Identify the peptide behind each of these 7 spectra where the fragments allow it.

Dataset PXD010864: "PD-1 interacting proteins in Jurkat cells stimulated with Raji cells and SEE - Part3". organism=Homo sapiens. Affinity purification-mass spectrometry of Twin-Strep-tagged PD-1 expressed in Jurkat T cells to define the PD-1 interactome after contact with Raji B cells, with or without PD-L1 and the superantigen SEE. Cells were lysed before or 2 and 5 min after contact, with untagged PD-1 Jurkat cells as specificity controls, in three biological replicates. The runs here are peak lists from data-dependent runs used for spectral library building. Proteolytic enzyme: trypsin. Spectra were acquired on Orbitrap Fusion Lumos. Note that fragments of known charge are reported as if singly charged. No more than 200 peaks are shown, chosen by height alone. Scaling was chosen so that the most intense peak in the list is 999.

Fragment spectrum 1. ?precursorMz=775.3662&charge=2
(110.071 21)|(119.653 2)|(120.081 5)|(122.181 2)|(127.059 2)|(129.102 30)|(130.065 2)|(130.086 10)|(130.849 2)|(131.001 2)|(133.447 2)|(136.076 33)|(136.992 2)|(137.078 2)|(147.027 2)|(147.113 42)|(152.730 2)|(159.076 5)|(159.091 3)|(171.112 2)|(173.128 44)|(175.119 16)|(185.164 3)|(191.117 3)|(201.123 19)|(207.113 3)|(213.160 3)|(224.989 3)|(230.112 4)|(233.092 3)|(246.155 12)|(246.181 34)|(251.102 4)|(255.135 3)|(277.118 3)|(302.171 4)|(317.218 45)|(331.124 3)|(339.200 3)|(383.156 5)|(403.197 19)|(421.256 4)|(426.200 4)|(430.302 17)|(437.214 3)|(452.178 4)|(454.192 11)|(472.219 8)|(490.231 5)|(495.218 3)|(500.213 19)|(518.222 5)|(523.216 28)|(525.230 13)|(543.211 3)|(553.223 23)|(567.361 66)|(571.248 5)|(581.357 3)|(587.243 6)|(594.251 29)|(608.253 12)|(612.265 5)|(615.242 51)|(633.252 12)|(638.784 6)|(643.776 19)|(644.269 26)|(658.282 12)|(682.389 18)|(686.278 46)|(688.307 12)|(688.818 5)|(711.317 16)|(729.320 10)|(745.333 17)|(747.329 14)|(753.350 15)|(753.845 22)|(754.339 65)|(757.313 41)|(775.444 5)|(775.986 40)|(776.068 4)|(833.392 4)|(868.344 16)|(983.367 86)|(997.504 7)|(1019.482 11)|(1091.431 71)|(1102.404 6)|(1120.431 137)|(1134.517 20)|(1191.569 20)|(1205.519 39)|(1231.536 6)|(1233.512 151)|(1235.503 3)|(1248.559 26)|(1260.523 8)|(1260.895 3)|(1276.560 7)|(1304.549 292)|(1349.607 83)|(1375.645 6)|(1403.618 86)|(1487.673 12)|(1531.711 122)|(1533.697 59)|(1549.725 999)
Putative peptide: SLTNDWEDHLAVK, carrying a sodium ion in place of a proton (+21.982 Da) at an undetermined site - 0.90
Assigned peaks: 147.113 -> y1, 246.181 -> y2, 317.218 -> y3, 430.302 -> y4, 567.361 -> y5, 682.389 -> y6, 997.504 -> y8, 1134.517 -> y9, 1248.559 -> y10, 1349.607 -> y11, 201.123 -> b2, 302.171 -> b3, 553.223 -> b5, 868.344 -> b7, 983.367 -> b8, 1120.431 -> b9, 1233.512 -> b10, 1304.549 -> b11, 1403.618 -> b12, 129.102 -> y1-H2O, 130.086 -> y1-NH3, 1231.536 -> y10-NH3, 608.253 -> b10-H2O²⁺, 643.776 -> b11-H2O²⁺, 644.269 -> b11-NH3²⁺, 173.128 -> a2, 525.230 -> a5, 1205.519 -> a10, 1276.560 -> a11, 1549.725 -> prec, 171.112 -> int(AV), 421.256 -> int(HLAV), 437.214 -> int(DHLA), 495.218 -> int(EDHL), 110.071 -> H immonium, 159.091 -> W immonium

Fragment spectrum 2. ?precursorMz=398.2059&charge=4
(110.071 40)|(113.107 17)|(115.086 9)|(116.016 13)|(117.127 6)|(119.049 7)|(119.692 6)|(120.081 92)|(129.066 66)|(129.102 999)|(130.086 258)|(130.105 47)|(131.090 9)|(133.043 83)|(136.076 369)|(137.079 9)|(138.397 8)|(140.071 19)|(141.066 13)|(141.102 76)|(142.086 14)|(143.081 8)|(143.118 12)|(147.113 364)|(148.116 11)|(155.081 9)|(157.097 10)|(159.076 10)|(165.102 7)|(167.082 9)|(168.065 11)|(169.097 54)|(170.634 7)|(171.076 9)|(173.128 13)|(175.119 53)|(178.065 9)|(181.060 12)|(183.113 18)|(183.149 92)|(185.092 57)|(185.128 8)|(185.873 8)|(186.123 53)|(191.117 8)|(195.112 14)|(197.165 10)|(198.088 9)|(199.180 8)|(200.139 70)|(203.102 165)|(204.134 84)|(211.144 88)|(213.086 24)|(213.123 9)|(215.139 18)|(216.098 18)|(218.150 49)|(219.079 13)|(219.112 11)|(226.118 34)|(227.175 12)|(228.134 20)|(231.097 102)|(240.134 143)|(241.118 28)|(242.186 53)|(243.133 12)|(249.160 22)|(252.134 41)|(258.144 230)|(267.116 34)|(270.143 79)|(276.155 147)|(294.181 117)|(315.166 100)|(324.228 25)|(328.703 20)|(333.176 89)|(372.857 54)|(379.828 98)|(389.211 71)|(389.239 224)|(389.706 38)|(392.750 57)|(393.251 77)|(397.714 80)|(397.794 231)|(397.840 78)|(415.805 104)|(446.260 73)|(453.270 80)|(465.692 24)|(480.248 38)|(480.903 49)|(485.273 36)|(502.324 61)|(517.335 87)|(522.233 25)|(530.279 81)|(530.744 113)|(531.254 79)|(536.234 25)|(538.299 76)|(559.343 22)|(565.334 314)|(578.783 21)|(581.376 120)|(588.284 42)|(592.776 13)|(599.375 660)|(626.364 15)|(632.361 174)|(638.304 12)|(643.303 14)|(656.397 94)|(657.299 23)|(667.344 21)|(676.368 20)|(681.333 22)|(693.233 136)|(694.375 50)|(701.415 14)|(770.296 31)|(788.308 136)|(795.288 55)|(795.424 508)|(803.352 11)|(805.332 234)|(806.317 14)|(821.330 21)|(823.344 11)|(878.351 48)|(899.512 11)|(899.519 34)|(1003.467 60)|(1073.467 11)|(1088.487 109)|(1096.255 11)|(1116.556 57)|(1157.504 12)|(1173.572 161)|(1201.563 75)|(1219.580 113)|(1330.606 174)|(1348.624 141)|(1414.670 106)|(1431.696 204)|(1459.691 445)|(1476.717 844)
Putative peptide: LKEC[Carbamidomethyl]C[Carbamidomethyl]DK[Carbamidomethyl]PLLEK - 0.70
Assigned peaks: 147.113 -> y1, 276.155 -> y2, 389.239 -> y3, 502.324 -> y4, 599.375 -> y5, 392.750 -> y6²⁺, 899.519 -> y7, 530.279 -> y8²⁺, 1219.580 -> y9, 1348.624 -> y10, 1476.717 -> y11, 242.186 -> b2, 531.254 -> b4, 806.317 -> b6, 1088.487 -> b8, 1201.563 -> b9, 129.102 -> y1-H2O, 130.086 -> y1-NH3, 258.144 -> y2-H2O, 1330.606 -> y10-H2O, 1459.691 -> y11-NH3, 788.308 -> b6-H2O, 536.234 -> b8-NH3²⁺, 592.776 -> b9-NH3²⁺, 1173.572 -> a9, 324.228 -> int(PLL), 453.270 -> int(PLLE), 133.043 -> C(cam) immonium, 130.105 -> y1-H2O isotope, 131.090 -> y1-NH3 isotope, 148.116 -> y1 isotope

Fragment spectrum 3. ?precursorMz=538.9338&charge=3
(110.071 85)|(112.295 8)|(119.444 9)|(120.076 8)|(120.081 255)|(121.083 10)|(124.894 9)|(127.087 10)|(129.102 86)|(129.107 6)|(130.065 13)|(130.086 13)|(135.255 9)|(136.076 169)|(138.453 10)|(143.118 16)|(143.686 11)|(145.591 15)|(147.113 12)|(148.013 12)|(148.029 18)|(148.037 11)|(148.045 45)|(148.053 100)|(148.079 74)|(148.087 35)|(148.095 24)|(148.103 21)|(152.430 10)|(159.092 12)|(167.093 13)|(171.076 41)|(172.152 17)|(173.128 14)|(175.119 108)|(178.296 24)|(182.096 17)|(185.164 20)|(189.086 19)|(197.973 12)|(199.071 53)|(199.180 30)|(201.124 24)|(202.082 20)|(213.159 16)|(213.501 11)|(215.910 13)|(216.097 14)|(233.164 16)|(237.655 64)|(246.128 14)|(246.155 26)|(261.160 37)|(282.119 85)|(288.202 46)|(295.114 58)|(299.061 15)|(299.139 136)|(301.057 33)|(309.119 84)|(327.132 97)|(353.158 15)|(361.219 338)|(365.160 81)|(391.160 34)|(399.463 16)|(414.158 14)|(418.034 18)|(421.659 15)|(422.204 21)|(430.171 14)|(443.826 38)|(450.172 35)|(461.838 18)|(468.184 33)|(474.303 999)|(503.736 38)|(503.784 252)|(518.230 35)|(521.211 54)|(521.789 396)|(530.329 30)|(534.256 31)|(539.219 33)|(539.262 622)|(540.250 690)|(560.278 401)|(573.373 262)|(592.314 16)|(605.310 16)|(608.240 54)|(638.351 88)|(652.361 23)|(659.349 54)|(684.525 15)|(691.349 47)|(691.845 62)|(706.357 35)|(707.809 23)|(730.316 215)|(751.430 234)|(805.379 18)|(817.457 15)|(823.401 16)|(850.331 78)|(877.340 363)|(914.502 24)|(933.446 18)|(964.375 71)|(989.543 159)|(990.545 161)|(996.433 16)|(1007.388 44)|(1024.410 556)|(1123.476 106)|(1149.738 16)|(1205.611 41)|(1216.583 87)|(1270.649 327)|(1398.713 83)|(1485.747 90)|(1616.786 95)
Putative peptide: ESQSH[Carbamidomethyl]PGDFVLSVR - 0.75
Assigned peaks: 175.119 -> y1, 361.219 -> y3, 474.303 -> y4, 237.655 -> y4²⁺, 573.373 -> y5, 989.543 -> y9, 592.314 -> y10²⁺, 1270.649 -> y11, 1398.713 -> y12, 1485.747 -> y13, 817.457 -> y7-H2O, 691.349 -> y12-NH3²⁺, 199.071 -> b2-H2O, 327.132 -> b3-H2O, 414.158 -> b4-H2O, 608.240 -> b5-H2O, 877.340 -> b8-H2O, 1024.410 -> b9-H2O, 1123.476 -> b10-H2O, 189.086 -> a2, 173.128 -> int(LS-CO), 185.164 -> int(VL-CO), 201.124 -> int(LS), 213.159 -> int(VL), 216.097 -> int(SQ), 282.119 -> int(SH[Carbamidomethyl]), 110.071 -> H immonium, 120.081 -> F immonium, 121.083 -> F immonium isotope, 691.845 -> y12-NH3²⁺ isotope, 990.545 -> y9 isotope

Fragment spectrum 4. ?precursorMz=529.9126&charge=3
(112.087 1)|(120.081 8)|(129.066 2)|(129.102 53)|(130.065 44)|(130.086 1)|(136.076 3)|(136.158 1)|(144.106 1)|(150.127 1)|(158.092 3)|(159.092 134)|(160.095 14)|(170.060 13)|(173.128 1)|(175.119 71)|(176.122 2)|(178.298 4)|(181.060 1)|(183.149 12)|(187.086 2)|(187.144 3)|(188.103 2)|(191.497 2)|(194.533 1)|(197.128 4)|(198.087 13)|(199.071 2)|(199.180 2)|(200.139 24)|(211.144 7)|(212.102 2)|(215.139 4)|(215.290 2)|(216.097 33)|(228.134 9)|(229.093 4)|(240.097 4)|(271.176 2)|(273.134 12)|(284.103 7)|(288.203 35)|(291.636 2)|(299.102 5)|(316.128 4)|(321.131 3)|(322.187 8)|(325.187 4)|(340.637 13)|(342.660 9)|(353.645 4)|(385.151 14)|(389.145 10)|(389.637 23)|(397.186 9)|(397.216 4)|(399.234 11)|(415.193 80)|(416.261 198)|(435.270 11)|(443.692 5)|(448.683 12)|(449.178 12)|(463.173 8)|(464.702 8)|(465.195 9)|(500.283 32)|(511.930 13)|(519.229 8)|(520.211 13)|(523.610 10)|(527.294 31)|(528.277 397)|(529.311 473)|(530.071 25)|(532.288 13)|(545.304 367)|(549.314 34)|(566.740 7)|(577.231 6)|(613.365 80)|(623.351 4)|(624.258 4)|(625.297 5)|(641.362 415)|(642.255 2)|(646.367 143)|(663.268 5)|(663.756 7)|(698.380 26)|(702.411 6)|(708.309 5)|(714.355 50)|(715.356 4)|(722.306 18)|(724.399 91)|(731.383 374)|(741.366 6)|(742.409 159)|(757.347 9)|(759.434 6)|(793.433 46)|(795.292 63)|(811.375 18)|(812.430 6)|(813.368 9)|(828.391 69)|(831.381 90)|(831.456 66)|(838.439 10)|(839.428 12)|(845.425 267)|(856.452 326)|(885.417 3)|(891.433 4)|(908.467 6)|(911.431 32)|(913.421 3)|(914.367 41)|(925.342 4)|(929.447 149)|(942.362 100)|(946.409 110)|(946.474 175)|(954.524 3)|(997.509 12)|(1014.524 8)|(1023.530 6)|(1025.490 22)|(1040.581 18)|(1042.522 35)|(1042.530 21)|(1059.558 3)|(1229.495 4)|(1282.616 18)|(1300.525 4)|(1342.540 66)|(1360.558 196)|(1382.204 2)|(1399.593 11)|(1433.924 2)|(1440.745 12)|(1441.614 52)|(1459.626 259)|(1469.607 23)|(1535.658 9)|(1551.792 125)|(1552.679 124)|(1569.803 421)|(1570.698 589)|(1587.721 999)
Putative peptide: KVNNADDFPNLFR + a calcium ion in place of two protons (+37.947 Da) (site open) - 0.40
Assigned peaks: 175.119 -> y1, 322.187 -> y2, 435.270 -> y3, 549.314 -> y4, 646.367 -> y5, 793.433 -> y6, 397.216 -> y6²⁺, 908.467 -> y7, 566.740 -> y9²⁺, 1360.558 -> y11, 1459.626 -> y12, 527.294 -> b5, 340.637 -> b6²⁺, 795.292 -> b7, 942.362 -> b8, 520.211 -> b9²⁺, 577.231 -> b10²⁺, 158.092 -> y1-NH3, 532.288 -> y4-NH3, 891.433 -> y7-NH3, 1229.495 -> y10-NH3, 1342.540 -> y11-H2O, 1441.614 -> y12-H2O, 211.144 -> b2-NH3, 325.187 -> b3-NH3, 389.145 -> b7-H2O²⁺, 389.637 -> b7-NH3²⁺, 925.342 -> b8-NH3, 463.173 -> b8-NH3²⁺, 914.367 -> a8, 1587.721 -> prec, 112.087 -> R-NH3 immonium, 120.081 -> F immonium, 176.122 -> y1 isotope

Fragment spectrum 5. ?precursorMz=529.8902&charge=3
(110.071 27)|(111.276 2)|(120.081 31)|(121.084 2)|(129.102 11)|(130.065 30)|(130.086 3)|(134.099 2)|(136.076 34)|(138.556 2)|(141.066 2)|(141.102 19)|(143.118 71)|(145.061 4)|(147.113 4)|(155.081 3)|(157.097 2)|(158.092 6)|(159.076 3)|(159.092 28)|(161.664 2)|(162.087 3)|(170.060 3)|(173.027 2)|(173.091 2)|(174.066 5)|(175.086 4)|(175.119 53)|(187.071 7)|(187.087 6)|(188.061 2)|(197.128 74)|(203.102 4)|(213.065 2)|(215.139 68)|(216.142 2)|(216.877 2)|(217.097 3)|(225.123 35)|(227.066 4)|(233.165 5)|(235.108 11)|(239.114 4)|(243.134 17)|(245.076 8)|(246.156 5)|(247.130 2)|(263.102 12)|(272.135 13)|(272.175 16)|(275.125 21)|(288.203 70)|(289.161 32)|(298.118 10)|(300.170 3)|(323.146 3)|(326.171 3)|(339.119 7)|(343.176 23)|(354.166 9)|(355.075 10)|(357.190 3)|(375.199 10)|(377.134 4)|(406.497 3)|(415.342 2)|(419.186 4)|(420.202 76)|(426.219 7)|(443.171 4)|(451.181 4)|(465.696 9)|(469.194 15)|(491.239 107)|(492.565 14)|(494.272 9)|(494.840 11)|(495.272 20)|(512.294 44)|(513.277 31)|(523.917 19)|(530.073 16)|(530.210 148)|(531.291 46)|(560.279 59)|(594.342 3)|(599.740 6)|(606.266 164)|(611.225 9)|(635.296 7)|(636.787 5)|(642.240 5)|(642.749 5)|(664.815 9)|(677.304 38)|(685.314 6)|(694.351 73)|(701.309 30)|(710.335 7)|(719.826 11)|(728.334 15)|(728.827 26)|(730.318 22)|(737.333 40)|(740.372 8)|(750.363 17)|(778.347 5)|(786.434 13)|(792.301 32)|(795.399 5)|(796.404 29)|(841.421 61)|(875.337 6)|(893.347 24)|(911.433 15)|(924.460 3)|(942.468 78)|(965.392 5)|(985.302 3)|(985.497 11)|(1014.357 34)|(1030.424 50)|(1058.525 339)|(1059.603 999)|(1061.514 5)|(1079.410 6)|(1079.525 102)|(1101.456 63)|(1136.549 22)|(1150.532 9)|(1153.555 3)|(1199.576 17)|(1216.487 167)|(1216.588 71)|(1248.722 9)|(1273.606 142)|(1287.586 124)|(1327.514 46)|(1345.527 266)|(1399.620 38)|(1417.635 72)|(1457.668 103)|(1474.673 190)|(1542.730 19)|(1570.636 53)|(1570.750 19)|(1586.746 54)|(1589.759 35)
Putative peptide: ELEDATETADAMNR + a sodium ion in place of a proton (+21.982 Da) (site open) - 0.90
Assigned peaks: 175.119 -> y1, 289.161 -> y2, 420.202 -> y3, 491.239 -> y4, 606.266 -> y5, 677.304 -> y6, 778.347 -> y7, 1030.424 -> y9, 1101.456 -> y10, 1216.487 -> y11, 1345.527 -> y12, 243.134 -> b2, 158.092 -> y1-NH3, 272.135 -> y2-NH3, 599.740 -> y11-H2O²⁺, 1327.514 -> y12-H2O, 225.123 -> b2-H2O, 354.166 -> b3-H2O, 469.194 -> b4-H2O, 792.301 -> b7-H2O, 893.347 -> b8-H2O, 1079.410 -> b10-H2O, 215.139 -> a2, 216.142 -> a2 isotope

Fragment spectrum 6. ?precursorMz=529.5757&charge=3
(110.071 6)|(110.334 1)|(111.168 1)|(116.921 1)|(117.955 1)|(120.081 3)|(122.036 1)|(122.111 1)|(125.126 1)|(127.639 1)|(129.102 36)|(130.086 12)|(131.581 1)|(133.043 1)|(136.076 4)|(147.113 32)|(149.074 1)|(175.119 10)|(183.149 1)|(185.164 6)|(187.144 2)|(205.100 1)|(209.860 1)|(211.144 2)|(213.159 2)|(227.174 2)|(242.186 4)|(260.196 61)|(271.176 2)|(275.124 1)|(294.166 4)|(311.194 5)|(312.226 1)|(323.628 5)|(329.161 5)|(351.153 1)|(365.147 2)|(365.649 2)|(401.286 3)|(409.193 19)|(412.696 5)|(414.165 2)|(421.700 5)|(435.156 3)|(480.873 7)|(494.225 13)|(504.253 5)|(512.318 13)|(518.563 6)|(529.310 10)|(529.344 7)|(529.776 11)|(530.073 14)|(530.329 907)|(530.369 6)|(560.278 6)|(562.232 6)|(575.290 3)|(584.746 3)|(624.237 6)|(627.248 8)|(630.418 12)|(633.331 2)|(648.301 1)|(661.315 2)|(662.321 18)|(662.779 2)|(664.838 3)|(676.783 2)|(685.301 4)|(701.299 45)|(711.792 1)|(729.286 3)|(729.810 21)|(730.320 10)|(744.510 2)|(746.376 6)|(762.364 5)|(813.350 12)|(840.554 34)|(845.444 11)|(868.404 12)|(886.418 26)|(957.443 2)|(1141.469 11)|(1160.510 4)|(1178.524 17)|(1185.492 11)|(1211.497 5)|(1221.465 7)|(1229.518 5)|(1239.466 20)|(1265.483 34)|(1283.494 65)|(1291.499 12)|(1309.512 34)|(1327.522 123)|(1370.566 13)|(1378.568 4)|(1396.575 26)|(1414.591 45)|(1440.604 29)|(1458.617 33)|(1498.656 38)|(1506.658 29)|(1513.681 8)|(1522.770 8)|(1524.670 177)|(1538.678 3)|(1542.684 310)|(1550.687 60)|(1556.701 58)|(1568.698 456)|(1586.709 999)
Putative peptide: HRDYETATLSDIK + a calcium ion in place of two protons (+37.947 Da) (site open) - 0.40
Assigned peaks: 147.113 -> y1, 260.196 -> y2, 886.418 -> y8, 1178.524 -> y10, 294.166 -> b2, 409.193 -> b3, 205.100 -> b3²⁺, 701.299 -> b5, 351.153 -> b5²⁺, 1327.522 -> b11, 1440.604 -> b12, 129.102 -> y1-H2O, 130.086 -> y1-NH3, 242.186 -> y2-H2O, 868.404 -> y8-H2O, 1160.510 -> y10-H2O, 1309.512 -> b11-H2O, 1586.709 -> prec, 110.071 -> H immonium, 136.076 -> Y immonium

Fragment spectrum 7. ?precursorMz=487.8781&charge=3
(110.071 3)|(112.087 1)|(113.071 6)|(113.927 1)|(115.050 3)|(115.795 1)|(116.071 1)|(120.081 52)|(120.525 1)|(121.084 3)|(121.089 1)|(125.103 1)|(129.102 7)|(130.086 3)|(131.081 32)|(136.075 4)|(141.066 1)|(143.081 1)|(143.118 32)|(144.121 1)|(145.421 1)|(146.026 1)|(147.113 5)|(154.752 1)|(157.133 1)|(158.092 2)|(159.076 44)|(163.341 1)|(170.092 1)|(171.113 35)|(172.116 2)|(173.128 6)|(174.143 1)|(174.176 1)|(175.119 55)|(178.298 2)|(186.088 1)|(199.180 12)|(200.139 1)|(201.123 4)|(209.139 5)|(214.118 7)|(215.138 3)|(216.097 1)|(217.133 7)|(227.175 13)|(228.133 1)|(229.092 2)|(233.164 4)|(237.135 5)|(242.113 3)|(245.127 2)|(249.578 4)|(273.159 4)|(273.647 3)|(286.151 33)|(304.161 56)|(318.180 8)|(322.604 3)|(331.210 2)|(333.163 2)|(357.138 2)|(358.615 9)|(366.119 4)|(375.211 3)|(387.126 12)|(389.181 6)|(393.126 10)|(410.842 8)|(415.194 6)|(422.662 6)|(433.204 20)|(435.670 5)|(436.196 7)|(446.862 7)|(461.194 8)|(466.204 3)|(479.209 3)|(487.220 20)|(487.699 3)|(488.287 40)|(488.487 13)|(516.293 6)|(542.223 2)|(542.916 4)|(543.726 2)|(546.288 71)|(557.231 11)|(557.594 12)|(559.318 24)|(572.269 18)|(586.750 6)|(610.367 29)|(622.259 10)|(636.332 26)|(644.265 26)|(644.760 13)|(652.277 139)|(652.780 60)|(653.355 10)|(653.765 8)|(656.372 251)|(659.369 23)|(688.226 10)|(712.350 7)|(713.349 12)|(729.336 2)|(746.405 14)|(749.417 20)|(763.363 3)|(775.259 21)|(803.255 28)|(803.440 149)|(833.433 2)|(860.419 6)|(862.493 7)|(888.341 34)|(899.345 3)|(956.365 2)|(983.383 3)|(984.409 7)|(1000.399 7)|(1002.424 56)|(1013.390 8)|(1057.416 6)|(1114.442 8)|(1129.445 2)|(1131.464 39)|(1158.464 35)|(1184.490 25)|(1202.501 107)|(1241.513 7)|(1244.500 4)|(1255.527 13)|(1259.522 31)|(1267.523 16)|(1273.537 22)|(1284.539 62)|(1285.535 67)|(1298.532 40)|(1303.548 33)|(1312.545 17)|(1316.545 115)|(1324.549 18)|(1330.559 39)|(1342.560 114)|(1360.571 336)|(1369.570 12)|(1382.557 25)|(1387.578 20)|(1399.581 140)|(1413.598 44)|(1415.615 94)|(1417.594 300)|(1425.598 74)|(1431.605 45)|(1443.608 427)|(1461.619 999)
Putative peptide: TGTAEMSSILEER and a calcium ion in place of two protons (+37.947 Da), position not fixed by the fragments - 0.90
Assigned peaks: 175.119 -> y1, 304.161 -> y2, 433.204 -> y3, 546.288 -> y4, 273.647 -> y4²⁺, 659.369 -> y5, 746.405 -> y6, 833.433 -> y7, 1131.464 -> y9, 1202.501 -> y10, 1303.548 -> y11, 652.277 -> y11²⁺, 1360.571 -> y12, 159.076 -> b2, 803.255 -> b8, 1158.464 -> b11, 158.092 -> y1-NH3, 286.151 -> y2-H2O, 415.194 -> y3-H2O, 1114.442 -> y9-NH3, 557.231 -> y9-H2O²⁺, 1184.490 -> y10-H2O, 1285.535 -> y11-H2O, 1342.560 -> y12-H2O, 141.066 -> b2-H2O, 242.113 -> b3-H2O, 131.081 -> a2, 775.259 -> a8, 1461.619 -> prec, 112.087 -> R-NH3 immonium, 652.780 -> y11²⁺ isotope